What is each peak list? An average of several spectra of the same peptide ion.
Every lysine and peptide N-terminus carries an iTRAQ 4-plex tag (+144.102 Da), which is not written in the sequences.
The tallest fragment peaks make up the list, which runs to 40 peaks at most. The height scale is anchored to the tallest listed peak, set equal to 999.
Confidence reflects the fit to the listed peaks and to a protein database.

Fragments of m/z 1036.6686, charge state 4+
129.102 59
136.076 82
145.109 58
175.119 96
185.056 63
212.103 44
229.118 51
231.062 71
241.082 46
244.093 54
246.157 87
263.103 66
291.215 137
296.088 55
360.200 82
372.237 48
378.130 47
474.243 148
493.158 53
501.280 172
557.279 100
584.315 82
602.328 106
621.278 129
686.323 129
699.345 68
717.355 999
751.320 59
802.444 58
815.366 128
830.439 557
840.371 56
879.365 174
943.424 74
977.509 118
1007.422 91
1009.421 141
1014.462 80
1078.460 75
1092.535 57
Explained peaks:
717.355,b5
830.439,b6
879.365,y7
501.280,b3
474.243,y4
621.278,y5
686.323,y6-64
815.366,y7-64
977.509,b7
602.328,b4
557.279,y5-64
175.119,y1
1007.422,y8
246.157,y2
360.200,y3
584.315,b4-18
1014.462,y9-64
1078.460,y9
943.424,y8-64
231.062,internal DD
699.345,b5-18
263.103,internal FD
145.109,intact tag
802.444,a6
1092.535,b8
244.093,internal NE
493.158,internal FDDD
229.118,internal DI
372.237,b2
378.130,internal FDD
Suggested sequence: INETDIFDDDGQNGVEFLDDES[+79.9663]DEEAQEEM[+15.9949]NNAR (fairly high, 90%)
Modifications: phosphorylation on S22 and oxidation on M30 | Chemical formula: C162[13C]3H248N44[15N]O76PS | Monoisotopic mass: 4142.6454 Da | Intensity explained: 85%

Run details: The sample analysed here came from Plasmodium falciparum. These are HCD spectra.